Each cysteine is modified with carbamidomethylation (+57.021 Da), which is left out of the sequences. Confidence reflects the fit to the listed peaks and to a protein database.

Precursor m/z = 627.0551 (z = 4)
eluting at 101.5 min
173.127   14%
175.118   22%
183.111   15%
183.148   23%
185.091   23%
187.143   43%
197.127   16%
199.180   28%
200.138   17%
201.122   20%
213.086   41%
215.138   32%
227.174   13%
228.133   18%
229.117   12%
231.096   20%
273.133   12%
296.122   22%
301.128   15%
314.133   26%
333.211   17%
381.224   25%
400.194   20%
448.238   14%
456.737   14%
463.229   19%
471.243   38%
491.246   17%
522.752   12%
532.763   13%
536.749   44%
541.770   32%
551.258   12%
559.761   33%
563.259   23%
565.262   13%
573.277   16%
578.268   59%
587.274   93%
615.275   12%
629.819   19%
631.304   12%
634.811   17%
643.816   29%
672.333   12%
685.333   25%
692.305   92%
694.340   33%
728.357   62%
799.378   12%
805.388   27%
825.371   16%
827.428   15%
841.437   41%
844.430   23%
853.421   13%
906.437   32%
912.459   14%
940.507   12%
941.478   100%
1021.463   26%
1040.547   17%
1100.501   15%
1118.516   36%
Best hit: HYNRVELCTLTPDTIEDDSVK
ID confidence: 0.99
Other contenders: none in contention
Mods: only the fixed ones; Elemental formula: C106H169N29O39S; Calculated monoisotopic mass: 2504.1853 Da; Explained intensity: 58%; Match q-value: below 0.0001; Neutral mass: 2504.191 Da; Order not shown by the fragments: H1-Y2, N3-E6, S19-K21
Fragment assignments:
185.091: internal PD-28
187.143: internal TL-28
197.127: internal TL-18
201.122: internal VE-28
213.086: internal PD
215.138: internal TL
229.117: internal VE
273.133: a2
296.122: internal TPD-18
301.128: b2
314.133: internal TPD
333.211: y3
400.194: b6^2
448.238: y4
456.737: b7^2
463.229: b11^3
536.749: b8^2
559.761: y10^2
563.259: y5
578.268: b9-18^2
587.274: b9^2
634.811: b10-18^2
643.816: b10^2
685.333: b11-18^2
692.305: y6
694.340: b11^2
799.378: b6
805.388: y7
906.437: y8
912.459: b7
1021.463: y9
1100.501: y10-18
1118.516: y10
Apparently also in the isolation window: LPPGEYAIVPSTFQPHK [z=3] - y3 381.224, b7 728.357, b8 841.437, y7 844.430, b9 940.507, y8 941.478, y9 1040.547

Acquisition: Sample source (organism): Sparus aurata. Sample details: material: skin mucus; treatment: hypoxia. The enzyme used for digestion was trypsin. Instrument for these spectra: Q Exactive.